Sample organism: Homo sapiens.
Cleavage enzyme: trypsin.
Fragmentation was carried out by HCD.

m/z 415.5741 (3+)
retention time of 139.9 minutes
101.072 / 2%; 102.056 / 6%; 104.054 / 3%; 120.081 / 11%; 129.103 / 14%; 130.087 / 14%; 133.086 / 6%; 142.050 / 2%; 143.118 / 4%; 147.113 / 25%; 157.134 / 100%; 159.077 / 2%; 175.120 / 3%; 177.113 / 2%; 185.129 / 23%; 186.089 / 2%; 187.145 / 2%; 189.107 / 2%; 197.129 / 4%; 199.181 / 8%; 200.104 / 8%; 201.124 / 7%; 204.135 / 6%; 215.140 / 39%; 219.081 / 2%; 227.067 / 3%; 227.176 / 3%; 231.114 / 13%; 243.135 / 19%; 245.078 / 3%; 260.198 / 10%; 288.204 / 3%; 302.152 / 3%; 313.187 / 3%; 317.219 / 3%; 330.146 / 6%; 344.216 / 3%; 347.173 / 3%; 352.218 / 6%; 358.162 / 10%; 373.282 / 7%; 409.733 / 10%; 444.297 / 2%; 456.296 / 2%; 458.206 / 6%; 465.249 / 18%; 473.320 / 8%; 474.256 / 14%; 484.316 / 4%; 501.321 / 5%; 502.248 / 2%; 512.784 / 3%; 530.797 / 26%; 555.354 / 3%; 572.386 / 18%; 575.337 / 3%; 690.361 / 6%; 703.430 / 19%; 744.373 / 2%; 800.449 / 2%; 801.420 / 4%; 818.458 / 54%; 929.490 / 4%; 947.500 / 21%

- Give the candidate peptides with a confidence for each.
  {"AILEDMVRLGK": "secure"}

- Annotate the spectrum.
  147.113 y1+; 204.135 y2+; 317.219 y3+; 473.320 y4+; 572.386 y5+; 703.430 y6+; 352.218 y6++; 818.458 y7+; 409.733 y7++; 947.500 y8+; 474.256 y8++; 530.797 y9++; 185.129 b2+; 129.103 y1-H2O+; 130.087 y1-NH3+; 456.296 y4-NH3+; 800.449 y7-H2O+; 929.490 y8-H2O+; 465.249 y8-H2O++; 512.784 b9-NH3++; 157.134 a2+; 199.181 int(IL-CO); 215.140 int(LE-CO); 227.067 int(ED-H2O); 227.176 int(IL); 243.135 int(LE); 245.078 int(ED); 358.162 int(LED); 502.248 int(DMVR); 102.056 imm(E); 104.054 imm(M)

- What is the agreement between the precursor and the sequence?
  The theoretical value, m/z 415.5726, yields a relative error of +3.7 ppm.